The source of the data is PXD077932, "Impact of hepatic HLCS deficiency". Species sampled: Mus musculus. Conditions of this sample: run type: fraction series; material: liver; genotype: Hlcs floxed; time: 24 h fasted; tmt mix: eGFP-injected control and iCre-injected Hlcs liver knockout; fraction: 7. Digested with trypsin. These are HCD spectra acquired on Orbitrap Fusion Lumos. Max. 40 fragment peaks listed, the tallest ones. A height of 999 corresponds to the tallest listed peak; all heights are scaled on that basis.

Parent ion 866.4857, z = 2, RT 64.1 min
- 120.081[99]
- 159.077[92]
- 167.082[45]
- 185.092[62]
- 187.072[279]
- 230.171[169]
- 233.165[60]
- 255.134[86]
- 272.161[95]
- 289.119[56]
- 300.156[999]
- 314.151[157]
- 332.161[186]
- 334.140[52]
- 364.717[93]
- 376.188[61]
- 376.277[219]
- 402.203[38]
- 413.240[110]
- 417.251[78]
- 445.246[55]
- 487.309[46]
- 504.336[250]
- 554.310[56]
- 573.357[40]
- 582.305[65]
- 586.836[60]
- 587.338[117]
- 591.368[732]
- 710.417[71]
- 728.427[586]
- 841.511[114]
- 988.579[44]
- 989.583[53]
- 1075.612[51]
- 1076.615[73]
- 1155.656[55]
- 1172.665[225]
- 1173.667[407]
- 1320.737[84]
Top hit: DAILFPSFIHSQK[+229.1629]
Match confidence: possible, 50%
Close rivals: DALLFPSFIHSQK[+229.1629] - possible, 50%
I/L variants: identical fragment masses.
Measured neutral mass: 1730.957 Da
Matched peaks for the first candidate: 120.081 F immonium; 159.077 a2; 167.082 PS-H2O internal; 185.092 PS internal; 187.072 b2; 230.171 intact tag; 272.161 a3; 300.156 b3; 314.151 FPS-H2O internal; 332.161 FPS internal; 376.277 y1; 413.240 b4; 445.246 LFPS internal; 487.309 y2-NH3; 504.336 y2; 573.357 y3-H2O; 582.305 PSFIH internal; 586.836 y8++; 591.368 y3; 710.417 y4-H2O; 728.427 y4; 841.511 y5; 988.579 y6; 989.583 y6 iso1; 1075.612 y7; 1172.665 y8